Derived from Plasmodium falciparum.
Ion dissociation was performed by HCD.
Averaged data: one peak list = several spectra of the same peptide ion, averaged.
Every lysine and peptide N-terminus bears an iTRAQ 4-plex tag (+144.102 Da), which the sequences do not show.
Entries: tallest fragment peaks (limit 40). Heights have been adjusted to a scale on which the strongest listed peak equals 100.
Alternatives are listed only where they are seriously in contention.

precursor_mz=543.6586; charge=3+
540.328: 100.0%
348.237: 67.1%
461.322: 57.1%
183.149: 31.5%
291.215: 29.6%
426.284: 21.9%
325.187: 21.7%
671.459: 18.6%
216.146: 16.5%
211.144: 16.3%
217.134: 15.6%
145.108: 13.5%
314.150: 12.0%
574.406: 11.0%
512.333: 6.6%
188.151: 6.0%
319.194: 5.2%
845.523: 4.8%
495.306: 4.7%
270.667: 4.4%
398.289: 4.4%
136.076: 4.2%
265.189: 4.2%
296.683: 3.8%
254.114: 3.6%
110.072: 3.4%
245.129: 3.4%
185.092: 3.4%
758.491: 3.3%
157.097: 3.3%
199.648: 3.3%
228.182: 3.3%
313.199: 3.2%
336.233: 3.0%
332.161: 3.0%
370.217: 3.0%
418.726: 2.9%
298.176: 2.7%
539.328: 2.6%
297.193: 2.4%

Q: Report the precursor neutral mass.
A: Mass (neutral) 1627.954 Da, computed as (m/z − 1.00728) × 3.

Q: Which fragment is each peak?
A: 291.215 y1 +K, 348.237 y2 +G, 461.322 y3 +L, 574.406 y4 +I, 671.459 y5 +P, 336.233 y5^2, 758.491 y6 +S, 845.523 y7 +S, 216.146 b1 +A, 313.199 b2 +P, 426.284 b3 +L, 540.328 b4 +N, 188.151 a1, 398.289 a3, 512.333 a4, 157.097 int. SP-CO, 183.149 int. PL-CO, 185.092 int. SP, 211.144 int. PL, 217.134 int. PF-CO, 245.129 int. PF, 298.176 int. SPI, 314.150 int. PFS-H2O, 325.187 int. PLN, 332.161 int. PFS, 145.108 whole tag

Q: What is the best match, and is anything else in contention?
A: APLNPFSSPILGK, 99%

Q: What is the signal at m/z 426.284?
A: The ion b3 gives the peak at m/z 426.284; it corresponds to the first 3 residues (APL), charge 1+.